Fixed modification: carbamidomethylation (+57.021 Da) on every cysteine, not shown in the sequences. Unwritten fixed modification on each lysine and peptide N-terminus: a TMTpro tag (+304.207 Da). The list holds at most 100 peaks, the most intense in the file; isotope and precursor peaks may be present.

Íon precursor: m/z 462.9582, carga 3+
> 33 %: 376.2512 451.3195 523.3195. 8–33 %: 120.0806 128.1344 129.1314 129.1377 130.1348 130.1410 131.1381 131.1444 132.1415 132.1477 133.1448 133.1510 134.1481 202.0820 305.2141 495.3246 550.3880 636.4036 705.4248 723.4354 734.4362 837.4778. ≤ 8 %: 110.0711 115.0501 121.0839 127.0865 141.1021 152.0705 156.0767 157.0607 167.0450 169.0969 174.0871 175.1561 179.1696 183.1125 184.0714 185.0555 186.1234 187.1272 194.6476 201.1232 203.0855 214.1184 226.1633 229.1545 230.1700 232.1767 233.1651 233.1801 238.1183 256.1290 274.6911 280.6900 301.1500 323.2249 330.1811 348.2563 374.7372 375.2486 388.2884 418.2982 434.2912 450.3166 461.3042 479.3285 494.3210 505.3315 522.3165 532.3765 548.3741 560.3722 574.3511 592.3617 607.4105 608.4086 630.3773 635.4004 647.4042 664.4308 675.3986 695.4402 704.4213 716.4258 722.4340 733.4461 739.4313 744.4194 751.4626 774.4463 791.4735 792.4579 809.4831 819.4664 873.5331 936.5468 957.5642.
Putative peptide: AFISNVK
Estimated probability: 0.99
Other contenders: n/a
Modified residues: only the fixed ones
Error: -0.0 ppm
Share of listed intensity explained: 90%
Cleavages seen: 6 of 6
Protein's organism: Rattus norvegicus
Interpreted peaks:
  523.3195 b2
  451.3195 y1
  376.2512 b1
  636.4036 b3
  705.4248 b4-H2O
  128.1344 reporter ion
  129.1377 reporter ion
  132.1477 reporter ion
  130.1348 reporter ion
  130.1410 reporter ion
  129.1314 reporter ion
  550.3880 y2
  133.1448 reporter ion
  131.1381 reporter ion
  134.1481 reporter ion
  837.4778 b5
  723.4354 b4
  131.1444 reporter ion
  133.1510 reporter ion
  132.1415 reporter ion
  120.0806 F immonium
  734.4362 y4-NH3
  495.3246 a2
  202.0820 internal-SN
  305.2141 cleaved tag
  647.4042 y3-NH3
  608.4086 a3
  664.4308 y3
  751.4626 y4
  186.1234 internal-NV-CO
  819.4664 b5-H2O
  348.2563 a1
  809.4831 a5
  695.4402 a4
  183.1125 internal-IS-H2O
  434.2912 y1-NH3
  184.0714 internal-SN-H2O
  174.0871 internal-SN-CO
  733.4461 y4-H2O
  936.5468 b6
  214.1184 internal-NV
  121.0839 F immonium 13C
  201.1232 internal-IS
  532.3765 y2-H2O
  301.1500 internal-SNV
  203.0855 internal-SN 13C
  187.1272 internal-NV-CO 13C
  226.1633 y1++

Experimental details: Species: Rattus norvegicus. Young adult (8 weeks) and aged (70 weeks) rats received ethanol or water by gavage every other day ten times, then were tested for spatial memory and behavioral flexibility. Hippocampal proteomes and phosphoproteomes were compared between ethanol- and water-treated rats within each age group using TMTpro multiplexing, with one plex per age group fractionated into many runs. The sample: material: hippocampus; time: aged (70 weeks old at start); tmt mix: ethanol gavage and water gavage rats; fraction: 18. The digesting enzyme was trypsin. MS/MS acquired on Q Exactive HF.